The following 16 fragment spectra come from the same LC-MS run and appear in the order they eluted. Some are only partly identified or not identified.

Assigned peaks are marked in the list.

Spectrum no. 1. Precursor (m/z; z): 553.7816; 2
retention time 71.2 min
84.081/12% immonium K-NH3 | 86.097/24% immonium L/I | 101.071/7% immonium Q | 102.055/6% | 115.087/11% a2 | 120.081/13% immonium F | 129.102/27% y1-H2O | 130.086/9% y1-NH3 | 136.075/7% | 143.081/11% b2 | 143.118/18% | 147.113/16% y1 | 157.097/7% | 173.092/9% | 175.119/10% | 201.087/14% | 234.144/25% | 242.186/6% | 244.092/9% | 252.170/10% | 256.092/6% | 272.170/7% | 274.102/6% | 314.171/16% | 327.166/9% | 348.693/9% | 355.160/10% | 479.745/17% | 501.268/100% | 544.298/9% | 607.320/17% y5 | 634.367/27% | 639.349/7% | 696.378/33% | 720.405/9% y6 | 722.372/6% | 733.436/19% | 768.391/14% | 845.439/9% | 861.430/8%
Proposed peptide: AADQLGFQQK as its M+1 isotope (60%) or AADQ(+0.98)LGFQQK (10%)

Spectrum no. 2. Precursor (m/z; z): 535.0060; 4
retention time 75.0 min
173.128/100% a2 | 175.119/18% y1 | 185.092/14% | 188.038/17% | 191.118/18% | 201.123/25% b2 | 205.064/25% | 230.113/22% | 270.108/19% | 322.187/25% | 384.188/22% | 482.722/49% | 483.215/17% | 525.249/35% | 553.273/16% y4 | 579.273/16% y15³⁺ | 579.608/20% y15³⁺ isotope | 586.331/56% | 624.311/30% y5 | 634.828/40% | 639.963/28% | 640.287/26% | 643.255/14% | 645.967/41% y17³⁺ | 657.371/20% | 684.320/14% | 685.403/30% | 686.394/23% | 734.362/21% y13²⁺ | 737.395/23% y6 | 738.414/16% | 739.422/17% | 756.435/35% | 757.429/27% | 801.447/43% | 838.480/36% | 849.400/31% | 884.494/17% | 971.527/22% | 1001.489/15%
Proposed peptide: SLAEHMGHSNPHTLAYQSR as its M+1 isotope (90%)

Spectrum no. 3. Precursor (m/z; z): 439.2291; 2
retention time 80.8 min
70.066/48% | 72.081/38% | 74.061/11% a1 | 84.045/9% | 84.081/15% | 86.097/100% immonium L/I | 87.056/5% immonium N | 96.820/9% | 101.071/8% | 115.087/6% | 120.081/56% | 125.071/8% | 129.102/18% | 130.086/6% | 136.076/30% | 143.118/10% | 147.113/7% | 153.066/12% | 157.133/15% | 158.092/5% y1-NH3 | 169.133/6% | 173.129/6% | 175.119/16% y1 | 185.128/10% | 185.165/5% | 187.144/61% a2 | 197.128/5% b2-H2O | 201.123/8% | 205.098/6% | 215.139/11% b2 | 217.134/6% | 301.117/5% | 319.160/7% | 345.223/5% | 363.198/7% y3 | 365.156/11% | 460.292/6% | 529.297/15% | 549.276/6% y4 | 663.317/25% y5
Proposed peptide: TINWTSR (70%)

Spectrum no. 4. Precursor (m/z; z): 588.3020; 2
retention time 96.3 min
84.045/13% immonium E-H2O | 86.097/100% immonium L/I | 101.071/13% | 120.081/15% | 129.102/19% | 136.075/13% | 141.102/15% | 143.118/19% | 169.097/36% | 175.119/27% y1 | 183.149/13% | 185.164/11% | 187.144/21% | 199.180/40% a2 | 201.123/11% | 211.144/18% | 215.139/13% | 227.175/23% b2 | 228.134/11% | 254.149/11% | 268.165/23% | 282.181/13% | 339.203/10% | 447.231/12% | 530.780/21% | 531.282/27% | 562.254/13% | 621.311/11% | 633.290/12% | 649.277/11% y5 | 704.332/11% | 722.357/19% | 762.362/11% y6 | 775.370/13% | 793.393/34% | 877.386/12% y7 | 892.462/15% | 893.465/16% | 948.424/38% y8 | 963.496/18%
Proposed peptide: ILADLSEEER as its M+1 isotope (99%)

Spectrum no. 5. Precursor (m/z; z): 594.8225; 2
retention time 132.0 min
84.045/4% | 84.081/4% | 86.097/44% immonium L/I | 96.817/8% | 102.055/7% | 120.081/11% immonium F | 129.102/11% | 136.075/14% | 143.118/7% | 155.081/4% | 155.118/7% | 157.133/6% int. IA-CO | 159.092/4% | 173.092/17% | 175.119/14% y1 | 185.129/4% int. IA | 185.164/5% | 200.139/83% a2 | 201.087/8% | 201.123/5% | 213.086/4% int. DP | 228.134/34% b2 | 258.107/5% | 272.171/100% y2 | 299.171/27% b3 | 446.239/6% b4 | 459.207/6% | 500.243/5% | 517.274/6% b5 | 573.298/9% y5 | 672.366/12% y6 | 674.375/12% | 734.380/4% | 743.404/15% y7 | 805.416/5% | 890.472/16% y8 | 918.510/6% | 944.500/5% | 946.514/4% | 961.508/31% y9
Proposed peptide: (+57.02)-GIAFAVVSDPR (70%)

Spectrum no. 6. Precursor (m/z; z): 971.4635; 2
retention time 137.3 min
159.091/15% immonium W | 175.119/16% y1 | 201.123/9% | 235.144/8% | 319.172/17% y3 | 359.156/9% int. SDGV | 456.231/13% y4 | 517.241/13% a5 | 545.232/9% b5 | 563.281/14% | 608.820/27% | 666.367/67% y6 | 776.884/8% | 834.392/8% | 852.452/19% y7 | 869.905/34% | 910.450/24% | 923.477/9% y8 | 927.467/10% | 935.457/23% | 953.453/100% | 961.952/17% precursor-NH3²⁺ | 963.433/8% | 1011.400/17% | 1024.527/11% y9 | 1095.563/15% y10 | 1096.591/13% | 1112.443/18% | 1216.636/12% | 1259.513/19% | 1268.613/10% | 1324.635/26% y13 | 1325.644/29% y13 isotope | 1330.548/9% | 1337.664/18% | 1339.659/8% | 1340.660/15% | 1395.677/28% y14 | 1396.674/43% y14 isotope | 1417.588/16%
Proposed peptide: WSDGVAGGDATAWPLHGSR as its M+2 isotope (99%)

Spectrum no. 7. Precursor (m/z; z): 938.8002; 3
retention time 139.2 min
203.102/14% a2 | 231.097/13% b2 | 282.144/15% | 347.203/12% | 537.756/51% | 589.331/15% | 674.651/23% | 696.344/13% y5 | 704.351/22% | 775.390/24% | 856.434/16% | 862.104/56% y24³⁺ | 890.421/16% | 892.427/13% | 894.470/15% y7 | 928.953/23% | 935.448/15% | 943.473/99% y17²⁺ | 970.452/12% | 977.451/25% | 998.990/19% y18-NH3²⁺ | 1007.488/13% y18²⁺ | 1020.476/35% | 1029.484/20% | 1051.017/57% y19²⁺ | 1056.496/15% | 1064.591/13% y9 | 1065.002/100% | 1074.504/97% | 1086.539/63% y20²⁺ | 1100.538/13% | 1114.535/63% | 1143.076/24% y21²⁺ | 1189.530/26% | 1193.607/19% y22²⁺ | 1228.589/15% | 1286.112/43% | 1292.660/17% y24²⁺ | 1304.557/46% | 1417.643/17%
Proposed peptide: TEPTTLASQPNVDTSHAAVVVQ(+0.98)QTYR (50%) or TEPTTLASQPNVDTSHAAVVVQQ(+0.98)TYR (40%)

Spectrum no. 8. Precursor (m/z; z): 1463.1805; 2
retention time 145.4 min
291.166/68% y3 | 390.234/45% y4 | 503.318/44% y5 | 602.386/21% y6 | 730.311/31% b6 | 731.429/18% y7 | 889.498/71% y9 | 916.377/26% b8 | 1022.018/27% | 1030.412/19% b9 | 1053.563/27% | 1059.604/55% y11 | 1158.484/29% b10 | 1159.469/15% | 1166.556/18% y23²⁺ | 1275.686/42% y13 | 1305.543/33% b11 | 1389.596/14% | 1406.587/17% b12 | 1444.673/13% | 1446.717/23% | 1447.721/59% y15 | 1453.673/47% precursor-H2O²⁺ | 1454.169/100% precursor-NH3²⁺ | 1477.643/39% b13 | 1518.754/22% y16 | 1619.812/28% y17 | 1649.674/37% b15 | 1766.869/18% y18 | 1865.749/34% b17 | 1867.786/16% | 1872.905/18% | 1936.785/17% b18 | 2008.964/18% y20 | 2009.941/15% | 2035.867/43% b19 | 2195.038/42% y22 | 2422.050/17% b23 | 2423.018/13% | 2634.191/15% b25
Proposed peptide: SFEQTHGENQFTAGDTDAVGTEVLVSGK as its M+1 isotope (99%)

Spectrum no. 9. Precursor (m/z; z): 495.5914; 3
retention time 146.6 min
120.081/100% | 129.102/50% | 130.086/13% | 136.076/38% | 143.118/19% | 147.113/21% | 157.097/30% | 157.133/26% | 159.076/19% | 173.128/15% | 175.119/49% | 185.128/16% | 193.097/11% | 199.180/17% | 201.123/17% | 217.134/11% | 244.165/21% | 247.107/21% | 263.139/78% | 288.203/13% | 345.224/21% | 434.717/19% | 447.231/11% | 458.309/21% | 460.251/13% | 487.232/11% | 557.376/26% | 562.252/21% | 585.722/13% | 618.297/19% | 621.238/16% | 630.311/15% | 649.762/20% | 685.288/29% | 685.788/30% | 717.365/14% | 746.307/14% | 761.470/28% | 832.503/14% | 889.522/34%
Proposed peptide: no confident match

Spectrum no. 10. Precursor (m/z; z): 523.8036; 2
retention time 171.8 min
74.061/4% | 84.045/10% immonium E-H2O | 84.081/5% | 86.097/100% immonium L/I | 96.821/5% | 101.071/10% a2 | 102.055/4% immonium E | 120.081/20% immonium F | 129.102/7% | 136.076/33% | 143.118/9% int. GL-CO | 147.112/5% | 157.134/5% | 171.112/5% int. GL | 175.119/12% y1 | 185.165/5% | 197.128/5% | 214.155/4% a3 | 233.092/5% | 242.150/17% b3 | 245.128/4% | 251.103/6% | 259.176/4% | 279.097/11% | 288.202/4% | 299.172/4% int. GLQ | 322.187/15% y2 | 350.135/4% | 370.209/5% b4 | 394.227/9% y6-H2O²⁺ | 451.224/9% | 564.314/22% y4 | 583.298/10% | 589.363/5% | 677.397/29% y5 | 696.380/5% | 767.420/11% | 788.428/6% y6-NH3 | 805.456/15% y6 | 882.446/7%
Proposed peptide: AGLQLLEFR (99%)

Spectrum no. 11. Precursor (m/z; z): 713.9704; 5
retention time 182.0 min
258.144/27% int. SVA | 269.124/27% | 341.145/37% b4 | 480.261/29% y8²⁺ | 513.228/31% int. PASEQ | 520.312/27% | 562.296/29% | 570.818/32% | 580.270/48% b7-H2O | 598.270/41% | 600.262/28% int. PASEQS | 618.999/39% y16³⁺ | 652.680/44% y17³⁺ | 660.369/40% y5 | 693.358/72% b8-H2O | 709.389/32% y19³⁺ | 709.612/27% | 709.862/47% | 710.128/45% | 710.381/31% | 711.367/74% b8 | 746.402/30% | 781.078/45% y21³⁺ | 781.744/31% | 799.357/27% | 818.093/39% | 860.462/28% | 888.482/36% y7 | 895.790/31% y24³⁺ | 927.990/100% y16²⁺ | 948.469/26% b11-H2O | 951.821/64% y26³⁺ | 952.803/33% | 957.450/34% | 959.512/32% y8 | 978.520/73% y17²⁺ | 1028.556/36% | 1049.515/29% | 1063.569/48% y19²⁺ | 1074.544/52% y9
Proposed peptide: GGPESVALPASEQSQAVTPVKVEEVDADLEDLKR as its M+2 isotope (90%)

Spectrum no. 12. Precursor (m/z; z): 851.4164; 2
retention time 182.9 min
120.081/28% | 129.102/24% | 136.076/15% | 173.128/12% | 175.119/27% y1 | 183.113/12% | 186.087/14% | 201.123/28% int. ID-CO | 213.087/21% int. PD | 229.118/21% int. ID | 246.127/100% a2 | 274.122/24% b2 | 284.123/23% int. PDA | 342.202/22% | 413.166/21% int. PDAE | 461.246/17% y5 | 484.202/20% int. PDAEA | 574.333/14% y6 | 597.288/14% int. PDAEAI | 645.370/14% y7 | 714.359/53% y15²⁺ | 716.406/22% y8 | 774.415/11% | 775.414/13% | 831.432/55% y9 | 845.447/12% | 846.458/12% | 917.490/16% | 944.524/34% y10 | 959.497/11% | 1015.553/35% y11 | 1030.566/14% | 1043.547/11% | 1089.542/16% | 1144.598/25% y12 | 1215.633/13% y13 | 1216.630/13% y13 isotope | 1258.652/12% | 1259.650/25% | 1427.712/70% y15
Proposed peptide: C(+57.02)LPDAEAIDAALATGGR as its M+1 isotope (99%)

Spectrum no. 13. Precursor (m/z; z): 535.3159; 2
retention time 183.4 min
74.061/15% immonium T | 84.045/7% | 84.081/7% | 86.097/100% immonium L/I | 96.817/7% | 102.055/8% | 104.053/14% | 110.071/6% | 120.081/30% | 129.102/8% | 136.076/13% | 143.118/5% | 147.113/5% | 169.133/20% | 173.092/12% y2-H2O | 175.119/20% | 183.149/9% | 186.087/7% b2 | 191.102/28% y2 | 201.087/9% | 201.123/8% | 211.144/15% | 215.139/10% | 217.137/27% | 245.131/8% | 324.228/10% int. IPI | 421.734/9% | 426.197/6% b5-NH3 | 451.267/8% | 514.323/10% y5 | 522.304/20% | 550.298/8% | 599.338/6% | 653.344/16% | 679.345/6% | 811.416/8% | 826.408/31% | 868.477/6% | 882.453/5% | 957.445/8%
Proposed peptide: ANSLGIPIITA (65%)

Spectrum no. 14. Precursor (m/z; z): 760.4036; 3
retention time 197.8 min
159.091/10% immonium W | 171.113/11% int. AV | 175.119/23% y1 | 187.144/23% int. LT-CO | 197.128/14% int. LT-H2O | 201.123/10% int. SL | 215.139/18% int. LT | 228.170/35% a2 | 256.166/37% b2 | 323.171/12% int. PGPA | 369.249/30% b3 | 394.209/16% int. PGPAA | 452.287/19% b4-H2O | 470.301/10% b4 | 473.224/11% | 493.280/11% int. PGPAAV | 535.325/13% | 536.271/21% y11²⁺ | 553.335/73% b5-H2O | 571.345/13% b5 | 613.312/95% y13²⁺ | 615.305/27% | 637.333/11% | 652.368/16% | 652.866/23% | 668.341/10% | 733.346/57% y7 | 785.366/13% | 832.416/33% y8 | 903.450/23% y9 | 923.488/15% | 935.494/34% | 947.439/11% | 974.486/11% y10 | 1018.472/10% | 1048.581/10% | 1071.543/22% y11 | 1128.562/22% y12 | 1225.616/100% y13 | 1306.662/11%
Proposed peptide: (+57.02)-VVLTTPWSLPGPAAVGEEATAR (70%)

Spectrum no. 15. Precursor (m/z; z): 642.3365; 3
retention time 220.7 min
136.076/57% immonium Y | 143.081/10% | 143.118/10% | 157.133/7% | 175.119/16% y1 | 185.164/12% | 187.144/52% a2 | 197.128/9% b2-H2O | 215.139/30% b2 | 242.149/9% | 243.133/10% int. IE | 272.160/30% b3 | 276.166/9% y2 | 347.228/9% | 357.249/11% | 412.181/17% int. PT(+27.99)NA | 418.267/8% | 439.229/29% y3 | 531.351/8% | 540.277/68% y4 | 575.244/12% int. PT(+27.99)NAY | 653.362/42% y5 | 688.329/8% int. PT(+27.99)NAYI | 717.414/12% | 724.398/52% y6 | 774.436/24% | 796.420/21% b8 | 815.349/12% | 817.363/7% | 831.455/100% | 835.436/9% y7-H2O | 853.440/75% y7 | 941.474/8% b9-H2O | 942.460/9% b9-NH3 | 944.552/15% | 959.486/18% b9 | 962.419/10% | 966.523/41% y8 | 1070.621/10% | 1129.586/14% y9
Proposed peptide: TLGLPT(+27.99)NAYIEALTYTR (80%)

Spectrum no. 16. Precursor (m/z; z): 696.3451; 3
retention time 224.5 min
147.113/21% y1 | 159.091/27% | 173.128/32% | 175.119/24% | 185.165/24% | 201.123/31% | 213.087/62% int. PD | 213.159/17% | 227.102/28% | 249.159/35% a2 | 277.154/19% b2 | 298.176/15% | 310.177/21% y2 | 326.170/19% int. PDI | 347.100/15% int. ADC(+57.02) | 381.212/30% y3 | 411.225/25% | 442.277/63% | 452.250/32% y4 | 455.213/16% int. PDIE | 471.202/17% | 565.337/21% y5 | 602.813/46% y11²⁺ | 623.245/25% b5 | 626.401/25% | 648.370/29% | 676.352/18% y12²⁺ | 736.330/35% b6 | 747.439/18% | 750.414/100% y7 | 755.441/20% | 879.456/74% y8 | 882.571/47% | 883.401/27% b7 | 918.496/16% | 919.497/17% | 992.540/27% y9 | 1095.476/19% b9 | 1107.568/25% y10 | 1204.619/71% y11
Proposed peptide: YLADC(+57.02)IFPDIEGQLAAYK (99%)

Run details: Experimental condition: organism: Synechococcus; treatment: cyanophage infection. Enzyme used for proteolysis: trypsin. The peptide ions were fragmented by HCD; the mass spectrometer was Q Exactive.